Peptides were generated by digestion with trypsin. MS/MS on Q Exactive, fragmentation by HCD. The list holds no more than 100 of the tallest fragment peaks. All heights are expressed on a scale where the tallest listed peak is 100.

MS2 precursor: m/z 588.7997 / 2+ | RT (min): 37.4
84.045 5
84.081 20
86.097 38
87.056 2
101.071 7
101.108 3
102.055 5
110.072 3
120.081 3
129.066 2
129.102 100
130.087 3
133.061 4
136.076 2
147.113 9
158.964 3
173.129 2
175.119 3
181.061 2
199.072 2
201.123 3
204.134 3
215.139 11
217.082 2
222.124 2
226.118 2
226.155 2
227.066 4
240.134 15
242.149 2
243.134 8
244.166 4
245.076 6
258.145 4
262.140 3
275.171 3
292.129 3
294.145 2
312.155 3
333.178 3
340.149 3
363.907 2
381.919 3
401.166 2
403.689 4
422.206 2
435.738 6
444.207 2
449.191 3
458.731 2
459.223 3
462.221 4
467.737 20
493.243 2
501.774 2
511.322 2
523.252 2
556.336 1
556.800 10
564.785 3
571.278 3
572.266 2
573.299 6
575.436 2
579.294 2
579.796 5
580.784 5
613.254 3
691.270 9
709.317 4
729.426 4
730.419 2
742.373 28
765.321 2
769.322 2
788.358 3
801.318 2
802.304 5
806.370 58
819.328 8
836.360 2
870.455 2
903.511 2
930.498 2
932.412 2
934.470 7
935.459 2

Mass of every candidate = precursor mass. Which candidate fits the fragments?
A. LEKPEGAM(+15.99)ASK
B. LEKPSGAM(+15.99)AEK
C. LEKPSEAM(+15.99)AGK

It's C: LEKPSEAM(+15.99)AGK. How many b and y ions match? 8 for A, 7 for B and 11 for C.

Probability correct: 0.99
Marked peaks: immonium E-H2O at 84.05, immonium K-NH3 at 84.08, immonium L/I at 86.10, immonium K at 101.11, immonium E at 102.06, y1-H2O at 129.10, y1-NH3 at 130.09, y1 at 147.11, y2 at 204.13, a2 at 215.14, b2 at 243.13, y3-NH3 at 258.15, y3 at 275.17, y8++ at 403.69, y4 at 422.21, y9-CH4SO++ at 435.74, y9-H2O++ at 458.73, y9-NH3++ at 459.22, y9++ at 467.74, y5 at 493.24, y10-H2O++ at 523.25, parent-CH4SO++ at 556.80, parent-H2O++ at 579.80, y7 at 709.32, y8-CH4SO at 742.37, y8-H2O at 788.36, y8 at 806.37, y9 at 934.47